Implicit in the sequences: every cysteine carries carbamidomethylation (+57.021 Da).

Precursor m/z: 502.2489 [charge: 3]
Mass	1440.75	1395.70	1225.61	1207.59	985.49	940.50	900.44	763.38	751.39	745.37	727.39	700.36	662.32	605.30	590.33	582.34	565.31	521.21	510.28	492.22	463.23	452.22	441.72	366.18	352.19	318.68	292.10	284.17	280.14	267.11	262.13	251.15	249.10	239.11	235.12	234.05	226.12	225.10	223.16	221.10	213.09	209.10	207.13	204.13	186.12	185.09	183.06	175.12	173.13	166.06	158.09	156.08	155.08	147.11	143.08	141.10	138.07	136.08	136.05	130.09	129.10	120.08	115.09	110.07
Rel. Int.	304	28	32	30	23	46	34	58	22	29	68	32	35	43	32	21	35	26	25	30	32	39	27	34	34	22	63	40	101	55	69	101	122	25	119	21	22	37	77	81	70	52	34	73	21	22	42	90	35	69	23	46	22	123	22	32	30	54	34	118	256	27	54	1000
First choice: AAHPDIHTGYASHK (high)
Modifications: none; Precursor mass error: +2.0 ppm; Observed mass: 1503.725 Da
Ions assigned: 110.07 immonium H; 115.09 a2; 129.10 y1-H2O; 130.09 y1-NH3; 136.08 immonium Y; 143.08 b2; 147.11 y1; 185.09 PD-CO internal; 207.13 HP-CO internal; 209.10 AH internal; 213.09 PD internal; 221.10 HT-H2O internal; 223.16 IH-CO internal; 225.10 SH internal; 235.12 HP internal; 239.11 HT internal; 251.15 IH internal; 262.13 b3-H2O; 280.14 b3; 284.17 y2; 441.72 b9-H2O^2; 463.23 HPDI internal; 492.22 b5; 605.30 b6; 662.32 y6; 745.37 y7-H2O; 763.38 y7; 900.44 b9; 1207.59 y11-H2O; 1225.61 y11

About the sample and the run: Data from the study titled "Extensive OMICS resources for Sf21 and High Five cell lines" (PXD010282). Organisms in this study: Spodoptera frugiperda and Trichoplusia ni. Experimental condition: strain: Sf21; material: cells; extract: tryptic peptides, high pH reversed-phase prefractionated; method: MaxQuant Andromeda peak list, HCD FTMS. Enzyme: trypsin. The peak lists were processed by MaxQuant, which moves fragments of known charge to their 1+ m/z.